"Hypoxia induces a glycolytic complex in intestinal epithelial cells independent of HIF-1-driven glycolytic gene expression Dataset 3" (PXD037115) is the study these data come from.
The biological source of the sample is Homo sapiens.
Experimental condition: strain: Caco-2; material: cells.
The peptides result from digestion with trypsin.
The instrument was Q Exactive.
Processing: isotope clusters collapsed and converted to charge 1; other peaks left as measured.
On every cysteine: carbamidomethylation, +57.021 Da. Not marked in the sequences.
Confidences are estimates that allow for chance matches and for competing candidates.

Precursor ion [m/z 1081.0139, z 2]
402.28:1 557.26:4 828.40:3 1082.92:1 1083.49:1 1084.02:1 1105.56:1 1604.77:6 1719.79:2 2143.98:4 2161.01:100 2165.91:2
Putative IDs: {"INVDDPDAANYNDINDVKR": "60%", "something else": "40%"}
Identified fragments: 402.28 = y3, 1604.77 = y14, 1719.79 = y15, 557.26 = b5, 2161.01 = precursor